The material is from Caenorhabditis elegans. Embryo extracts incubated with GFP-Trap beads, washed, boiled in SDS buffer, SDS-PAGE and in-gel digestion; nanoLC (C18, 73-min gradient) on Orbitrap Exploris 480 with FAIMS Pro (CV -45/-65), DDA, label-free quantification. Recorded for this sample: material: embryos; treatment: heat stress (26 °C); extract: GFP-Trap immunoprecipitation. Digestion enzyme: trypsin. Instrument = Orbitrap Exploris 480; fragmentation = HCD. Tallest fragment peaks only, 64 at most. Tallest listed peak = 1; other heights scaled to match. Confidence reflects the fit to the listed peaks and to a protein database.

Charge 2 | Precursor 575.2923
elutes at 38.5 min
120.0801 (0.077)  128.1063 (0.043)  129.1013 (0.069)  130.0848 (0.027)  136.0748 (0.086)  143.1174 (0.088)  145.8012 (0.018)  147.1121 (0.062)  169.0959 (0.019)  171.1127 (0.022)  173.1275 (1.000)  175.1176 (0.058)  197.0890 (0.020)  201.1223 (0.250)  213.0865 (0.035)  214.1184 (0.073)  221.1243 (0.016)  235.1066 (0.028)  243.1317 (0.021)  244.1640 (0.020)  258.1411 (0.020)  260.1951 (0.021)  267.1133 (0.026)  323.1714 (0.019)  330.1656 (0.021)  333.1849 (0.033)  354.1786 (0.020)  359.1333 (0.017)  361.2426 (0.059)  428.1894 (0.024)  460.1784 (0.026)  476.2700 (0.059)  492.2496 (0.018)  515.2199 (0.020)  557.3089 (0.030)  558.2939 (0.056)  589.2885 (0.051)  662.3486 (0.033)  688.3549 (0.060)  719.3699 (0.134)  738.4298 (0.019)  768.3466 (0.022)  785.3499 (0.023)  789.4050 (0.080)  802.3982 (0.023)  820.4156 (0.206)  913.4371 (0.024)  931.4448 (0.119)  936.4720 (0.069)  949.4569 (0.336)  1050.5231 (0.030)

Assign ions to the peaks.
y1-H2O 129.1013 | y1-NH3 130.0848 | y1 147.1121 | a2 173.1275 | b2 201.1223 | internal-IE 243.1317 | y2 260.1951 | b3 330.1656 | internal-GWD 359.1333 | y3 361.2426 | internal-TGWD 460.1784 | y4 476.2700 | y5 662.3486 | y6 719.3699 | y7-H2O 802.3982 | y7 820.4156 | y8-H2O 931.4448 | y8 949.4569

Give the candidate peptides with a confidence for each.
SIETGWDTLK - 99%

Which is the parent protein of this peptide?
Dynamin-like GTPase OPA1, mitochondrial (eat-3, Q18965), residues 668 to 677.

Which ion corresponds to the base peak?
m/z 173.1275 represents a2, namely the first 2 residues (SI), charge 1+, minus CO.

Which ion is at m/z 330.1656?
m/z 330.1656 is b3: the first 3 residues (SIE), charge 1+.